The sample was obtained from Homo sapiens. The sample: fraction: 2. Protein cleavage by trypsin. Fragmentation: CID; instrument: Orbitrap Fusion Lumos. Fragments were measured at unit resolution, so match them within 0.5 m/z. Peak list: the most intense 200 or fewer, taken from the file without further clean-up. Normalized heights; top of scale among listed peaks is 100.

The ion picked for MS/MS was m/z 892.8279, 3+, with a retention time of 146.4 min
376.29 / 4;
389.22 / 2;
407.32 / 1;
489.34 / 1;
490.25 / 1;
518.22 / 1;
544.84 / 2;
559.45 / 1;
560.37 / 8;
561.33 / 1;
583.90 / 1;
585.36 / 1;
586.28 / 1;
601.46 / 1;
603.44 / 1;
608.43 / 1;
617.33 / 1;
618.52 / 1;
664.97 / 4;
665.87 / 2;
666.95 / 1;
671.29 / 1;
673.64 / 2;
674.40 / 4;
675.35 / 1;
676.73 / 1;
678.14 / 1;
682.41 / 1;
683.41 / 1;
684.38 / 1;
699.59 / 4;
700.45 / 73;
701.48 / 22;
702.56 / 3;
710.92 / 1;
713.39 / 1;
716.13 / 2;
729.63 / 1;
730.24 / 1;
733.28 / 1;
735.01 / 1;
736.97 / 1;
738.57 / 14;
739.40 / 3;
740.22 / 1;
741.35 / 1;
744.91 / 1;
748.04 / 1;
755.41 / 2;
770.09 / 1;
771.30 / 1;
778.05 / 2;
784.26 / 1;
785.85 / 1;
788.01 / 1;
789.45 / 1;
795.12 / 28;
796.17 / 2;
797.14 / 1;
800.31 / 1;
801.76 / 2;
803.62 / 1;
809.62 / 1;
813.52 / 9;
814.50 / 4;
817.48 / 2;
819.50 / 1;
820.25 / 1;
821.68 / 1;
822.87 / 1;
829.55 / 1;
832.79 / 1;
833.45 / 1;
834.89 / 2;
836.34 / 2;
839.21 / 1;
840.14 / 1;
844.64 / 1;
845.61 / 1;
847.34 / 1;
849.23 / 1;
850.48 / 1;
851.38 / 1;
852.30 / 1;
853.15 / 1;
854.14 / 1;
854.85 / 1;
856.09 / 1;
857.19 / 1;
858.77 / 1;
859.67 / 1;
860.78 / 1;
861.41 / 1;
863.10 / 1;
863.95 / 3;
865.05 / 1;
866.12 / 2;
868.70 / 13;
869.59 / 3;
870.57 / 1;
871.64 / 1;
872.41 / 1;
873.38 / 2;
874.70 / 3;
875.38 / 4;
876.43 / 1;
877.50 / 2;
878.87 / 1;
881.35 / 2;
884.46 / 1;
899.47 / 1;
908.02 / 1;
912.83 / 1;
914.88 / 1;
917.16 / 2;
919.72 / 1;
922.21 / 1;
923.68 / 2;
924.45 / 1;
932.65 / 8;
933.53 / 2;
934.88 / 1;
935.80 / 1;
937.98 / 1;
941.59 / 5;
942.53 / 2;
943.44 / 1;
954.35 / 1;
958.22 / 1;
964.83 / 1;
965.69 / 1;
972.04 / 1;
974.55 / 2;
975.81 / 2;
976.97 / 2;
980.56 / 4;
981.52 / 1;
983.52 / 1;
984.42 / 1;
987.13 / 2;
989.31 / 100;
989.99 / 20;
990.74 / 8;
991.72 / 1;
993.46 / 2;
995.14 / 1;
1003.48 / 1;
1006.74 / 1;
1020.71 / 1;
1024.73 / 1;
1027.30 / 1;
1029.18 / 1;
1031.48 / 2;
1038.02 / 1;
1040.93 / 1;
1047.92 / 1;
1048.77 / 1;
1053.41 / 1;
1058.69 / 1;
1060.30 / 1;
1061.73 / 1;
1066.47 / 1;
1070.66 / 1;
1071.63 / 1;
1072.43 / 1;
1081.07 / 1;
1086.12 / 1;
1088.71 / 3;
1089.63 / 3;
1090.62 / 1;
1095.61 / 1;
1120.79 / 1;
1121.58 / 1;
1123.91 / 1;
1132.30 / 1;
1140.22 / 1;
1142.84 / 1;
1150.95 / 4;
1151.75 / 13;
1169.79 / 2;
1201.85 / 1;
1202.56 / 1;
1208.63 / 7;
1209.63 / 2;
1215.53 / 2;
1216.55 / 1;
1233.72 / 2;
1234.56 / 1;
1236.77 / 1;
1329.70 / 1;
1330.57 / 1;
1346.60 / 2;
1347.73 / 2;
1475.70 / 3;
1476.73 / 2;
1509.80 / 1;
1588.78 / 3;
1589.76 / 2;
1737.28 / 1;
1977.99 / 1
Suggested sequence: [+229.1629]-IM[+15.9949]ALGNEDGSIEIFQIPNLK[+229.1629] (prob. 99%)
Modifications: a TMT 6/10/11-plex tag on the N-terminus, oxidation on M2 and a TMT 6/10/11-plex tag on K20
Calculated mass: 2675.4610 Da
Error: +0.3 ppm
Matched intensity: 56%
Bonds covered: 10 of 19
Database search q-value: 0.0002
Peak assignments:
ion	m/z
y1 +K[+229.1629]	376.29
y4 +PNL	700.45
y5 +I	813.52
y6 +Q	941.59
y7 +F	1088.71
b4	674.40
b8	1089.63
b10 +GS	1233.72
b11 +I	1346.60
b12 +E	1475.70
b12^2	738.57
b13 +I	1588.78
b13^2	795.12
b14^2 +F	868.70
b15^2 +Q	932.65
b16^2 +I	989.31
b19^2 +PNL	1150.95
b11-H2O^2	664.97
b4 iso1	675.35
y4 iso1	701.48
y5 iso1	814.50
y6 iso1	942.53
b8 iso1	1090.62
b10 iso1	1234.56
b11 iso1	1347.73
b12 iso1	1476.73
b13 iso1	1589.76